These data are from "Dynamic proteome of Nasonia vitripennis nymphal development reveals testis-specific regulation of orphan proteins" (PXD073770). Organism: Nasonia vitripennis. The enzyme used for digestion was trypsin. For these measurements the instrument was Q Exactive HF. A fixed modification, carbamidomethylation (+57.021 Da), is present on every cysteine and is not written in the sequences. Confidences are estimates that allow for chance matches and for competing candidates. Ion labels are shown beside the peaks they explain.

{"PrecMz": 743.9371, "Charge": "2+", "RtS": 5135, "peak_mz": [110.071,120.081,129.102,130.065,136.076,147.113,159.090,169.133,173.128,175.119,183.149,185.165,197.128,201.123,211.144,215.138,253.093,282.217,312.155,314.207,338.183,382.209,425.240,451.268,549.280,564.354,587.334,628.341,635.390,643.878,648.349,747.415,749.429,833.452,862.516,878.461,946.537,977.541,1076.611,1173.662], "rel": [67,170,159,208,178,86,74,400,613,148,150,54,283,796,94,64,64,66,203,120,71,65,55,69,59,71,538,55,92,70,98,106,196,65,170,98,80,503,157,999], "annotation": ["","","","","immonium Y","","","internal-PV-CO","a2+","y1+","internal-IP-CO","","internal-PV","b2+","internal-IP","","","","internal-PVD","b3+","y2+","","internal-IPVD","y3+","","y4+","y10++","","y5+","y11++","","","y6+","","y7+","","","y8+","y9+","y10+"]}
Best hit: SIIPVDLNALIYR
Confidence: almost certain, 99%
Formula: C69H115N17O19
Bond coverage: 11 of 12
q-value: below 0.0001
Protein match: Trehalase (100118133, A0A7M7LTS3)
Residues: 402-414
Taxon: Nasonia vitripennis
Observed mass: 1485.860 Da
Stretches of unproven order: S1-I2